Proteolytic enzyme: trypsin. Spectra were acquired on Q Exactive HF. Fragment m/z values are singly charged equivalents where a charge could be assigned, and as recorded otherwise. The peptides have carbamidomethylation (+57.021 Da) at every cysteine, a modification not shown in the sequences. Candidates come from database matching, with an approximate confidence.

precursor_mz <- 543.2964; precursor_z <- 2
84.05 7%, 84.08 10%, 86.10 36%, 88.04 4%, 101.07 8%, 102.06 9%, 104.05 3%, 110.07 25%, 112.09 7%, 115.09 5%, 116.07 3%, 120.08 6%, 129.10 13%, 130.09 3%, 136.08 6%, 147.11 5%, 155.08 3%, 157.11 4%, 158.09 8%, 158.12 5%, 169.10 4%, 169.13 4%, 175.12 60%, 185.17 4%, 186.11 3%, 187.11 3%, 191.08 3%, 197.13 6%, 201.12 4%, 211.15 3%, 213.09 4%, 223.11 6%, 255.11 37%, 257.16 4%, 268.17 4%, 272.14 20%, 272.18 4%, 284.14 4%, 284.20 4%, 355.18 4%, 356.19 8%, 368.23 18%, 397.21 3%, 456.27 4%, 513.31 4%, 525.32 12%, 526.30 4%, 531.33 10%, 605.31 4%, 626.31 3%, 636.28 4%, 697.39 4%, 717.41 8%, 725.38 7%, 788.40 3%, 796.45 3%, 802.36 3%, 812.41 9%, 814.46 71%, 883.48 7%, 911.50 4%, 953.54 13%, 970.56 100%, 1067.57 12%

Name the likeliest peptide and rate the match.
DRPWAVSVR 99%

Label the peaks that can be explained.
ion	m/z
y8	970.56
y7	814.46
y1	175.12
b2-NH3	255.11
b2	272.14
y8-NH3	953.54
y5	531.33
b7	812.41
y1-NH3	158.09
y6	717.41
imm R-NH3	112.09
b6	725.38
internal-VS-H2O	169.10
a1	88.04
y1-H2O	157.11
a6	697.39
internal-PWA	355.18
internal-PW	284.14
y2-NH3	257.16
b5	626.31
internal-VS	187.11
y7-H2O	796.45

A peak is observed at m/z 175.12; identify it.
m/z: 175.12 | Ion: y1 | Description: the last residue (R), charge 1+